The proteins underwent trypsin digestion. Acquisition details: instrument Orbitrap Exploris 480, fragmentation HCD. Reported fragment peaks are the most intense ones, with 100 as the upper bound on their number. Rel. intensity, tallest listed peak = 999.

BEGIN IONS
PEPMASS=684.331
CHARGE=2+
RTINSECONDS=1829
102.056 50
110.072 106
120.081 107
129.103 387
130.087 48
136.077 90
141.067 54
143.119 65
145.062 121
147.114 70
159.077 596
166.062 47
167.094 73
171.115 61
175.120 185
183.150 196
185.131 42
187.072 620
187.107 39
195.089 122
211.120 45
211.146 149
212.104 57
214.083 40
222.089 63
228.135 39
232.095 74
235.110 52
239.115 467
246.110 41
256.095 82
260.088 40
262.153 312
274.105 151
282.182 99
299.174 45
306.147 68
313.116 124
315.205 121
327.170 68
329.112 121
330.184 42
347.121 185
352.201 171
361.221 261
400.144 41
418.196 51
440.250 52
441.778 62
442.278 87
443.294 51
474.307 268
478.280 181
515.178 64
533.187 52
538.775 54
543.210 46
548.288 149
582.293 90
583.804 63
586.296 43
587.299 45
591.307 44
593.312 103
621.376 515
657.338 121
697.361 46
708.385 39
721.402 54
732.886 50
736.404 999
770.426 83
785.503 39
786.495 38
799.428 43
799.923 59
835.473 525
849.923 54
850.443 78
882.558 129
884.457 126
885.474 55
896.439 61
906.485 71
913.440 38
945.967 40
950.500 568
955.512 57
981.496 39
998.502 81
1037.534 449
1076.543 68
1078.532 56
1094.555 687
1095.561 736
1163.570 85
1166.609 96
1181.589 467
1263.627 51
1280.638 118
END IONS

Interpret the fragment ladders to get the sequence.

Precursor m/z = 684.331, charge = 2+, neutral mass = 1366.647 Da.

The y ladder begins at 19.018 (water plus a proton) and is read from the C-terminus:
y1 175.120: +156.102 = R
y2 262.153: +87.033 = S
y3 361.221: +99.068 = V
y4 474.307: +113.086 = L/I
y5 621.376: +147.069 = F
y6 736.404: +115.028 = D
y7 835.473: +99.069 = V
y8 950.500: +115.027 = D
y9 1037.534: +87.034 = S
y10 1094.555: +57.021 = G
y11 1181.589: +87.034 = S
Subtract the last y ion from the whole peptide (MH+): 186.07 = a gap that may be W, or A + D, or E + G (this step gives no order)

The b-ion series, read from the N-terminus, with a start of 1.007 (one proton):
b? 187.072: +186.065 = a gap that may be W, or A + D, or E + G (this step gives no order)
b? 274.105: +87.033 = S
b? 533.187: +259.082 = a gap that may be M + Q (this step gives no order)

Putting the steps together: [186.065]SGSDVDFLVSR. This is not a full sequence. Each L may be isoleucine.

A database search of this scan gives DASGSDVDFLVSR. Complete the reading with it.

- DA: calculated 186.064, observed 186.065
Its calculated mass is 1366.636 Da, and the precursor gives 1366.647.

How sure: secure
Fragment annotation: 120.081 immonium F; 145.062 int SG; 159.077 a2; 175.120 y1; 187.072 b2; 187.107 int VS; 214.083 int SGS-H2O; 232.095 int SGS; 246.110 a3; 256.095 b3-H2O; 260.088 int GSD; 262.153 y2; 274.105 b3; 313.116 b4-H2O; 347.121 int SGSD; 361.221 y3; 474.307 y4; 515.178 b6-H2O; 533.187 b6; 538.775 y10-H2O++; 582.293 y11-H2O++; 621.376 y5; 736.404 y6; 835.473 y7; 950.500 y8; 1037.534 y9; 1076.543 y10-H2O; 1094.555 y10; 1095.561 y10 M+1; 1163.570 y11-H2O; 1181.589 y11